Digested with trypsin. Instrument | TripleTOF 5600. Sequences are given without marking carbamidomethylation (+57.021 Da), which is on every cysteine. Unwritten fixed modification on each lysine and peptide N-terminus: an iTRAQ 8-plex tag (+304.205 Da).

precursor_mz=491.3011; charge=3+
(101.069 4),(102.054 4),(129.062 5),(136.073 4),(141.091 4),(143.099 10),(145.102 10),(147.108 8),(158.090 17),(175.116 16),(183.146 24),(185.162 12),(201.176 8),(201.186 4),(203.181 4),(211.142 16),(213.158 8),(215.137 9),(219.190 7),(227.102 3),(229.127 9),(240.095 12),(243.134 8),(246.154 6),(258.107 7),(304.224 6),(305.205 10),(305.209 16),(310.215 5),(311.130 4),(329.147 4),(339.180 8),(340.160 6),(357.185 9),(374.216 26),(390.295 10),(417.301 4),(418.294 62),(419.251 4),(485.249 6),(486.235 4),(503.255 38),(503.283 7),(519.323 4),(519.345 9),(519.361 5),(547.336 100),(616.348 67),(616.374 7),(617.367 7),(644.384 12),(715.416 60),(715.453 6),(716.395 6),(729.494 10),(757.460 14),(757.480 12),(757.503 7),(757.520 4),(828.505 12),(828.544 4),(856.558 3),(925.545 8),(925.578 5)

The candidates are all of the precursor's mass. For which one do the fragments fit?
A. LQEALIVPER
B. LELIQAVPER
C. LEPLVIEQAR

The peptide is LEPLVIEQAR (C). b and y ions matched to peaks: 2 for A, 4 for B and 13 for C.

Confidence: 99%
Marked peaks: 102.054: imm(E), 158.090: y1-NH3, 175.116: y1, 211.142: int PL, 213.158: int LV, 215.137: int IE-CO, 227.102: int EP, 229.127: y2-NH3, 240.095: int EQ-H2O, 243.134: int IE, 246.154: y2, 258.107: int EQ, 310.215: int PLV, 329.147: int EQA, 357.185: y3-NH3, 374.216: y3, 390.295: a1, 418.294: b1, 485.249: y4-H2O, 486.235: y4-NH3, 503.255: y4, 519.345: a2, 547.336: b2, 616.348: y5, 644.384: b3, 715.416: y6, 757.480: b4, 828.505: y7, 828.544: a5, 856.558: b5, 925.545: y8